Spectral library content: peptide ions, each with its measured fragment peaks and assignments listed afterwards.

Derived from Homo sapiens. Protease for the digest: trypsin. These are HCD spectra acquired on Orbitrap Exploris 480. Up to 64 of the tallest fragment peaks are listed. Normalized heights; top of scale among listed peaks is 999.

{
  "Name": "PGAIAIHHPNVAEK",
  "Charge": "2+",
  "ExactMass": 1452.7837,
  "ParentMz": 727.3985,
  "mz": [657.36, 931.47, 410.24, 797.44, 226.12, 794.42, 1115.60, 654.35, 660.38, 311.21, 227.30, 1044.56, 523.32, 339.20, 347.19, 589.82, 147.11, 1107.61, 718.39, 276.16, 678.87, 1178.64, 554.31, 382.24, 155.08, 540.31, 258.14, 776.40, 614.84, 663.35, 504.77, 297.16, 129.10, 650.36, 769.45, 558.30, 632.39, 495.33, 446.26, 640.35, 130.09, 560.30, 814.38, 1008.54, 785.37, 311.17, 511.25, 382.21, 466.24, 969.49, 648.31, 1079.61, 913.46, 275.13, 240.13, 639.34, 439.11, 198.12, 585.29, 459.25, 1097.59, 656.33, 769.41, 840.45],
  "abundance": [999, 746, 673, 587, 578, 569, 532, 461, 445, 395, 348, 325, 315, 307, 273, 244, 204, 194, 187, 184, 182, 177, 149, 147, 143, 130, 128, 123, 122, 110, 108, 105, 102, 102, 97, 89, 83, 82, 79, 74, 72, 66, 52, 52, 47, 45, 45, 44, 43, 42, 41, 41, 40, 39, 36, 34, 33, 33, 33, 31, 30, 29, 27, 27],
  "ann": ["y6", "y8", "b5", "b8", "b3", "y7", "y10", "b13 2+", "b7", "a4", "", "y9", "b6", "b4", "y3", "b12 2+", "y1", "b11", "precursor-H2O 2+", "y2", "y13 2+", "b12", "b11 2+", "a5", "b2", "", "y2-H2O", "y7-H2O", "y11 2+", "", "b10 2+", "", "y1-H2O", "y12 2+", "a8", "y10 2+", "a7", "a6", "y4", "", "y1-NH3", "y5", "", "b10", "", "internal-PNV", "internal-PNVAE", "internal-PNVA", "y8 2+", "", "", "a11", "y8-H2O", "internal-HH", "", "y6-H2O", "", "a3", "", "internal-AIHH", "y10-H2O", "", "", ""]
}
Probability: 99%